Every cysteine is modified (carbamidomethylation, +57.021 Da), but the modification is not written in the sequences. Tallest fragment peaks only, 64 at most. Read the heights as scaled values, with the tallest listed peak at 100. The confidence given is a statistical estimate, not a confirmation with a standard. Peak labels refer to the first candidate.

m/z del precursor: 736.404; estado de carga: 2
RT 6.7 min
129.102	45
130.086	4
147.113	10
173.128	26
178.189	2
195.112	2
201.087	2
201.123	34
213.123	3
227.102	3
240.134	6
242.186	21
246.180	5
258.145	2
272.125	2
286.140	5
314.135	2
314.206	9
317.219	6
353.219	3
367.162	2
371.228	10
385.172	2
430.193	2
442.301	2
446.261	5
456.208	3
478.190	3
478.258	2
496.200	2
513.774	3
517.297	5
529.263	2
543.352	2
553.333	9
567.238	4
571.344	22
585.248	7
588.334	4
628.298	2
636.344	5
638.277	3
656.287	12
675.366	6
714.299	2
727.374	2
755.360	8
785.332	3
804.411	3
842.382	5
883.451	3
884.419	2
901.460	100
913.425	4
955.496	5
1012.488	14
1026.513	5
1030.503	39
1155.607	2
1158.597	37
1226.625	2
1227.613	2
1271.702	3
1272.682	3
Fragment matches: 129.102 (y1-H2O); 130.086 (y1-NH3); 147.113 (y1); 173.128 (a2); 201.087 (internal AE); 201.123 (b2); 227.102 (internal EP); 240.134 (internal KE-H2O); 242.186 (internal IK); 246.180 (y2); 258.145 (internal KE); 272.125 (internal AAE); 314.135 (internal PES); 314.206 (b3); 317.219 (y3); 353.219 (internal IKE-H2O); 371.228 (internal IKE); 385.172 (internal PESA); 442.301 (b4); 446.261 (y4); 456.208 (internal PESAA); 478.258 (b9++); 513.774 (b10++); 517.297 (y5); 543.352 (a5); 553.333 (b5-H2O); 571.344 (b5); 585.248 (internal PESAAE); 588.334 (y6); 636.344 (y12++); 675.366 (y7); 804.411 (y8); 883.451 (y9-H2O); 901.460 (y9); 1012.488 (y10-H2O); 1030.503 (y10); 1158.597 (y11); 1226.625 (b12)
Peptide call: SIIKEPESAAEAVK (confidence 99%)
Modifications: none
Bond coverage: 12 of 13
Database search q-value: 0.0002

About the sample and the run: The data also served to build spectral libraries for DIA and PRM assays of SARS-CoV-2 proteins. Enzymatic digestion was performed using trypsin. Spectra from Orbitrap Fusion Lumos.